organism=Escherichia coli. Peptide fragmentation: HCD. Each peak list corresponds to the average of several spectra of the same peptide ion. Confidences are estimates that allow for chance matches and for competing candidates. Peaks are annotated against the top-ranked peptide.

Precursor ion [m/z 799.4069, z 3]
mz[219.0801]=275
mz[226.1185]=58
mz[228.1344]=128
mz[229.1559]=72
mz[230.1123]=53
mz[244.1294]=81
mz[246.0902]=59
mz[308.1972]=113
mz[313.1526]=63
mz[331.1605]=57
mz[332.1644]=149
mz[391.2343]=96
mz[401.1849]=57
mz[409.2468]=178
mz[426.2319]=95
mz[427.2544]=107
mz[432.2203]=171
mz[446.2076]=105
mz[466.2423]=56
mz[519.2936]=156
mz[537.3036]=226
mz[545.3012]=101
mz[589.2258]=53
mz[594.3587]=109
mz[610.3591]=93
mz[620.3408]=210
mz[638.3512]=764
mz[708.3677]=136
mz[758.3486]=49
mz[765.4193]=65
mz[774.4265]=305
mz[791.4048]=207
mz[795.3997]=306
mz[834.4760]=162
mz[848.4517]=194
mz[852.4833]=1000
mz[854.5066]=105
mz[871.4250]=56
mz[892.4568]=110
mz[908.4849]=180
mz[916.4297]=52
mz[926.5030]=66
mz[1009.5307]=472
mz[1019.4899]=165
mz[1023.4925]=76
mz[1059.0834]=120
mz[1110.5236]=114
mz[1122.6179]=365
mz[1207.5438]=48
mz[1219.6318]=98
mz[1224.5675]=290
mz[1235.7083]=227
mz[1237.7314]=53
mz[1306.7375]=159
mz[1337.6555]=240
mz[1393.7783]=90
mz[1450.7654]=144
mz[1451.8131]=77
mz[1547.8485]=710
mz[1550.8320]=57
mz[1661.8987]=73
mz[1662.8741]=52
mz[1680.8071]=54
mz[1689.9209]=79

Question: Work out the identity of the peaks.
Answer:
432.2203	y(4)
545.3012	y(5) +L
708.3677	y(6) +Y
795.3997	y(7) +S
908.4849	y(8) +L
1009.5307	y(9) +T
1122.6179	y(10) +L
1235.7083	y(11) +L
1306.7375	y(12) +A
1393.7783	y(13) +S
1547.8485	y(15) +PG
774.4265	y(15)^2
1661.8987	y(16) +N
765.4193	y(15)-H2O^2
313.1526	internal PGSA
426.2319	internal PGSAL

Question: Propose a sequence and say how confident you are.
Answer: AC[Carbamidomethyl]RSM[Oxidation]LNPGSALLTLSYLGAER
Estimated confidence: 99%
Other contenders: n/a

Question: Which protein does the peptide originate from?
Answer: Enoyl-[acyl-carrier-protein] reductase [NADH] FabI (fabI, P0AEK4), residues 130 to 151.

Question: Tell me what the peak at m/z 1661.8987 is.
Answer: m/z 1661.8987 is y(16): the last 16 residues (NPGSALLTLSYLGAER), charge 1+.

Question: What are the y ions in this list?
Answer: y4, y5, y6, y7, y8, y9, y10, y11, y12, y13, y15 and y16.